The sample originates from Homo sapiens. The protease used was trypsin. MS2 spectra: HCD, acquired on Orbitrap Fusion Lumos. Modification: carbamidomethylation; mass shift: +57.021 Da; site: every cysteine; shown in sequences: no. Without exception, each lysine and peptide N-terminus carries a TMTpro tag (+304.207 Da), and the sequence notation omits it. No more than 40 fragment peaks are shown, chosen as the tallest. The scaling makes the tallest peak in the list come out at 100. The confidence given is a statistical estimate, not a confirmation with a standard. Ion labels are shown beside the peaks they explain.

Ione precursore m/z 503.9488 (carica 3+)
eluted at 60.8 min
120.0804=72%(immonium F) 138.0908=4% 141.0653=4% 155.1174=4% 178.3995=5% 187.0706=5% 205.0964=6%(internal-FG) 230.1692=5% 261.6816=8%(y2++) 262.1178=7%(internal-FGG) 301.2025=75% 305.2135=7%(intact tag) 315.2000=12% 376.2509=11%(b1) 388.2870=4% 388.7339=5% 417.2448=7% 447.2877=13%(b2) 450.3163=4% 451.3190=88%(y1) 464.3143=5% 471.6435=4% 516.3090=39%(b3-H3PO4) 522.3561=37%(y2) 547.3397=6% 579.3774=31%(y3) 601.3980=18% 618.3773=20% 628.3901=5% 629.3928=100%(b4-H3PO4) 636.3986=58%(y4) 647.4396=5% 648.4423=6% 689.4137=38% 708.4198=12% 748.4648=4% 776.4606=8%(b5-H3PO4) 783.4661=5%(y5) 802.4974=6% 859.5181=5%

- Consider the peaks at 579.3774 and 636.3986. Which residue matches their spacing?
  The distance between the peaks is 57.0212, which fits the residue mass of glycine (G), 57.0215.

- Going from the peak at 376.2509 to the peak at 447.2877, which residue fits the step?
  Gap of 71.0368 observed, consistent with residue mass 71.0371 for alanine (A).

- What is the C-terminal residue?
  It is lysine (K).

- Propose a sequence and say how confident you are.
  AAS[+79.9663]IFGGAK, probability 0.99

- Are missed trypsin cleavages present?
  No, none.

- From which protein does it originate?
  Eukaryotic translation initiation factor 4B (EIF4B, P23588), residues 357 to 365.

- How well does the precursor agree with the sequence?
  Calculated m/z: 503.9489; error: -0.2 ppm.